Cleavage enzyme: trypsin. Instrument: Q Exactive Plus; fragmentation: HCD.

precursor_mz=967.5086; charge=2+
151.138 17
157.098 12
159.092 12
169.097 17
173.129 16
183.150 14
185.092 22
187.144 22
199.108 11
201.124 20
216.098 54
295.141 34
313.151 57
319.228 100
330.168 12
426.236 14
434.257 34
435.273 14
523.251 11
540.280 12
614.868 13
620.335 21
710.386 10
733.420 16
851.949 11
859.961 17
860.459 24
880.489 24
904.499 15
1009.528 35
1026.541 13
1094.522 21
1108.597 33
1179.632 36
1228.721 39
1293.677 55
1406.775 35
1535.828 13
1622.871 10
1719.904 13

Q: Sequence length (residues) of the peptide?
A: The peptide has 17 residues.

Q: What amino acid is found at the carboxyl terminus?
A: The residue is lysine (K).

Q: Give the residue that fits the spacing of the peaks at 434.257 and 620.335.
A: The spacing comes out at 186.078. That corresponds to tryptophan (W), residue mass 186.079.

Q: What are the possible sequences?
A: TNPSQLNAVEFLWDPAK[+4.0251]
Assignment confidence: secure
Next best: -

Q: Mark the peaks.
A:
151.138  y1+
157.098  PS-CO internal
159.092  imm W
169.097  PA internal
185.092  PS internal
216.098  b2+
295.141  b3-H2O+
313.151  b3+
319.228  y3+
426.236  PSQL internal
434.257  y4+
540.280  PSQLN internal
620.335  y5+
733.420  y6+
859.961  y15++
860.459  y15++ 13C
880.489  y7+
1009.528  y8+
1108.597  y9+
1179.632  y10+
1293.677  y11+
1406.775  y12+